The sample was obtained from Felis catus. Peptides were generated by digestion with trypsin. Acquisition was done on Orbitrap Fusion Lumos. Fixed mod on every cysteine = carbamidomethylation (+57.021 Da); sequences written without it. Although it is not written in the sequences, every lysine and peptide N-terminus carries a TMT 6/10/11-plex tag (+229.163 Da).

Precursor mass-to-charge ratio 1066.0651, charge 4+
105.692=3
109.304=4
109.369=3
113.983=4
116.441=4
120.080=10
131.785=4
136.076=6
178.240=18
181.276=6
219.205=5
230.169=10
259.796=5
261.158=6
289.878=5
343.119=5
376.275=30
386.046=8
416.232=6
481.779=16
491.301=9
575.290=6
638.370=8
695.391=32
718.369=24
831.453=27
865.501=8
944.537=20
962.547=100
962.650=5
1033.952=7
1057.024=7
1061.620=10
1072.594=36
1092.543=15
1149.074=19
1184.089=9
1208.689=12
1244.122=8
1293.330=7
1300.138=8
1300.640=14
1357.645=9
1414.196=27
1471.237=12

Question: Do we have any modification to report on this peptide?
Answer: No modifications to list.

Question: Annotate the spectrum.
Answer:
y1: 376.275
y2: 491.301
y3: 638.370
y4: 695.391
y6: 865.501
y7: 962.547
y7²⁺: 481.779
y8: 1061.620
y9: 1208.689
b4: 718.369
b5: 831.453
b6: 944.537
b7: 1072.594
b16²⁺: 1057.024
b17²⁺: 1092.543
b18²⁺: 1149.074
b22²⁺: 1300.138
b24²⁺: 1414.196
b19-NH3²⁺: 1184.089
internal-IF: 261.158
imm F: 120.080
tag ion: 230.169
b22²⁺+i: 1300.640

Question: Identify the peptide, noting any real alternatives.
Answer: {"TSWNILQPGEDEVREEALSTGGLDLIFVPGLGFDK": "99%"}

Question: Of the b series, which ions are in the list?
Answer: b4, b5, b6, b7, b16, b17, b18, b22 and b24.

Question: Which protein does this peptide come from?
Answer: 5-formyltetrahydrofolate cyclo-ligase (SNRNP70, A0ABI7ZH22), residues 397 to 431.

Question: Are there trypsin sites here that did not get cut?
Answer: Cleavage did not occur after R14; the total is 1.

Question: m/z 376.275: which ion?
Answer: The peak at m/z 376.275 is assigned to y1, which represents the last residue (K), charge 1+.